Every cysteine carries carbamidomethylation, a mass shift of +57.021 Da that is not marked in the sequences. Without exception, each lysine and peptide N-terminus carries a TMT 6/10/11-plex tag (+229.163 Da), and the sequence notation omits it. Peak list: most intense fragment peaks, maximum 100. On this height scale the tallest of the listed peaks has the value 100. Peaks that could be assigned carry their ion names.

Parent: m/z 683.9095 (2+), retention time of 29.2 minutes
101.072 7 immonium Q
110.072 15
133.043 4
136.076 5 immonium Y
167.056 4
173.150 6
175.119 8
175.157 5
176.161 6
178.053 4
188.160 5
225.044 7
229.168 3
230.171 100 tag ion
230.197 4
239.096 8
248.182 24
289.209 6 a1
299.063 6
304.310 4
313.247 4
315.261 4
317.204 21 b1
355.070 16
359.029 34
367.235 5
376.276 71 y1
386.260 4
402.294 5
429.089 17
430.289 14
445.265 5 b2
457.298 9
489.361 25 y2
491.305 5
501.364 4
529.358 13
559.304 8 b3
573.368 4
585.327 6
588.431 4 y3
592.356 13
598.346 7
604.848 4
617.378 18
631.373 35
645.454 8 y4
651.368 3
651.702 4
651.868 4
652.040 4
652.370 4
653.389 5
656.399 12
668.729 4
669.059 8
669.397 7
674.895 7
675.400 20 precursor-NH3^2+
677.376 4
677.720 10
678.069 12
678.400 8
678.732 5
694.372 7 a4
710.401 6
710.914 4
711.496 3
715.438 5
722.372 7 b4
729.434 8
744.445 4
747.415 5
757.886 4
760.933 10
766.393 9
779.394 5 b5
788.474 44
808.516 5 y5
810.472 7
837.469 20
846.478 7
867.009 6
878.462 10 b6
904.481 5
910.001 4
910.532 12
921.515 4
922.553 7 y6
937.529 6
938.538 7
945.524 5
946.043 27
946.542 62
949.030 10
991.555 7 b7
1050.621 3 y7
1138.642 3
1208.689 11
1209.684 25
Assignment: SQNYGVLK
Conf.: 99%
Elemental formula: C56[13C]8H105N13[15N]2O17 | Matched intensity: 30% | Cleavages seen: 7 of 7 | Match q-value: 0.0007 | Neutral mass: 1365.804 Da

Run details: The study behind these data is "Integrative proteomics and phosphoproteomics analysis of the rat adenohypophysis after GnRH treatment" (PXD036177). The sample was obtained from Rattus norvegicus. Sample details: material: adenohypophysis; multiplexed conditions: negative control and GnRH (gonadorelin) treated. Protein cleavage by trypsin. The peptide ions were fragmented by HCD; the mass spectrometer was Q Exactive HF.